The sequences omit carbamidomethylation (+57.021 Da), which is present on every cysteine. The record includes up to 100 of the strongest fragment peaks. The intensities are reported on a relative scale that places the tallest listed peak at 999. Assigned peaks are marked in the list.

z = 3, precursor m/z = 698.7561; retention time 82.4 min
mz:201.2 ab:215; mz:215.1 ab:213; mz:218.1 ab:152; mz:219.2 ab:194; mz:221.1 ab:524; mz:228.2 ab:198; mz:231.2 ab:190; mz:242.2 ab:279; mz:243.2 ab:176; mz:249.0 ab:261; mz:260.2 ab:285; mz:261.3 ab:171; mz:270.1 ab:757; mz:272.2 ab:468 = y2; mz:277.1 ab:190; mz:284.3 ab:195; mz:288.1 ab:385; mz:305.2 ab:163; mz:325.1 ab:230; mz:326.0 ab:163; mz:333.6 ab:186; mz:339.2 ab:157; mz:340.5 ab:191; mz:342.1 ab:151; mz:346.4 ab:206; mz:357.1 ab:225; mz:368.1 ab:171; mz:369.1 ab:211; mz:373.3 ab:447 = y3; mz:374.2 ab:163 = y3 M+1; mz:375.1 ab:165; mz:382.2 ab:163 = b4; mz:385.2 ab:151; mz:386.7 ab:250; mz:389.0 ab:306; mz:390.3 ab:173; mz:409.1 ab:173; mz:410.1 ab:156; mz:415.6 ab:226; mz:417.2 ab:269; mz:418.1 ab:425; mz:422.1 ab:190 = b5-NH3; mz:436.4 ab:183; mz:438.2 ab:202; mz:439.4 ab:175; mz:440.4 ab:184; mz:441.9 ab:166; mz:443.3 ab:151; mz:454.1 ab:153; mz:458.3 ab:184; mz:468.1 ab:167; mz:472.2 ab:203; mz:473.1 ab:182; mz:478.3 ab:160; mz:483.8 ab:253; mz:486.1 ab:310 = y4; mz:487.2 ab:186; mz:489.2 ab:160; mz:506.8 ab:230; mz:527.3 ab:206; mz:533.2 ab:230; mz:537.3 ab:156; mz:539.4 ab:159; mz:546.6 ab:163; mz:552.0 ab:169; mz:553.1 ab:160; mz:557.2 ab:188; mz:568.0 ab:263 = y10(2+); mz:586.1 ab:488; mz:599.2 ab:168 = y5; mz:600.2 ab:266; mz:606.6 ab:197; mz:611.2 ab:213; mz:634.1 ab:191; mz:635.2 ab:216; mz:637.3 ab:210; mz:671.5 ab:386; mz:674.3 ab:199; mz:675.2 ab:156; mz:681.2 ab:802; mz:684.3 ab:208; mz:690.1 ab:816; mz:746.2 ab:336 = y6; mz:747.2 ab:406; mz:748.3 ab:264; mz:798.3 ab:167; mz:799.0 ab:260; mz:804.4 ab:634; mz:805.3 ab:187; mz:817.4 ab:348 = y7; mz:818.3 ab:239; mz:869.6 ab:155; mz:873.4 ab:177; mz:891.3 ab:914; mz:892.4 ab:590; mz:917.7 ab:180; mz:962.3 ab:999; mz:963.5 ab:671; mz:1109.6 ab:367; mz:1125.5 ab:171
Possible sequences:
1) VNPAGVIPVIFAVAFLITPR [90%]
Formula: C102H164N24O23
Monoisotopic mass: 2093.2401 Da
Error: +3.0 ppm
Share of listed intensity explained: 11%
Bonds covered: 8 of 19
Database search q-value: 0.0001
Source protein: Protein translocase subunit SecY (secY, P16336)
Position in protein: 266-285
Organism: Bacillus subtilis
Stretches of unproven order: V1-A4, G5-I10, F11-V13, P19-R20

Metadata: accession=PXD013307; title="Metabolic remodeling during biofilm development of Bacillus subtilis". Taxon: Bacillus subtilis subsp. subtilis NCIB 3610 = ATCC 6051 = DSM 10. Conditions of this sample: strain: NCIB 3610; material: pellicle biofilm cells; time: 28 h. Digestion was done with trypsin. MS/MS fragmentation: HCD. Fragment m/z values are accurate only to about 0.5.